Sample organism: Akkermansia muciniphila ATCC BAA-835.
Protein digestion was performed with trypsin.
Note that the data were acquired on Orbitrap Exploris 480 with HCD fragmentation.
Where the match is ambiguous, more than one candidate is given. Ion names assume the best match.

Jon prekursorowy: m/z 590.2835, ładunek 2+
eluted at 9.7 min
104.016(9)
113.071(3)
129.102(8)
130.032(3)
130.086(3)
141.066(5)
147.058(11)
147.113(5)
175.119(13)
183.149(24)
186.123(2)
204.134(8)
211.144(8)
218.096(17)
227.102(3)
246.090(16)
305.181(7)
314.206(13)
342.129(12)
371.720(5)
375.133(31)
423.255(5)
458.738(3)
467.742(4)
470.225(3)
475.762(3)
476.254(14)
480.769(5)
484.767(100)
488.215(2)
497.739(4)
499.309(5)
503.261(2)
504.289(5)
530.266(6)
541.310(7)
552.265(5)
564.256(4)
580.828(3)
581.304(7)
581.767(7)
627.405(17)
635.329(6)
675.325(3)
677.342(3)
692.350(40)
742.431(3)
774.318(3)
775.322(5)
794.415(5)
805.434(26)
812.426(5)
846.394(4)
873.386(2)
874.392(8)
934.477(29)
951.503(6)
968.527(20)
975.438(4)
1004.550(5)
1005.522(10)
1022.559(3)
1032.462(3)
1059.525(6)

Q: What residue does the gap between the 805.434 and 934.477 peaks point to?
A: Between the peaks lies a gap of 129.043, matching glutamate (E), for which the residue mass is 129.043.

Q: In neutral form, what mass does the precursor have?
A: 1178.552 Da, found by subtracting 1.00728 from the m/z and multiplying the difference by 2.

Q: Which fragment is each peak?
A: 147.113 [y1 +K] | 504.289 [y4 +NSR] | 635.329 [y5 +M] | 692.350 [y6 +G] | 805.434 [y7 +L] | 934.477 [y8 +E] | 467.742 [y8^2] | 1005.522 [y9 +A] | 503.261 [y9^2] | 246.090 [b2 +C(pam)A] | 375.133 [b3 +E] | 488.215 [b4 +L] | 129.102 [y1-H2O] | 130.086 [y1-NH3] | 675.325 [y6-NH3] | 458.738 [y8-H2O^2] | 147.058 [a1] | 218.096 [a2] | 581.767 [prec-NH3^2]

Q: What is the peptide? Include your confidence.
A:
- C(pam)AELGMNSRK (90%)

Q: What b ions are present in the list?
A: b2, b3 and b4.

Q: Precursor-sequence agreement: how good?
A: From the calculated m/z, 590.2841, an error of -1.0 ppm follows.

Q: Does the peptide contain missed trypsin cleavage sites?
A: 1 in total, after R9.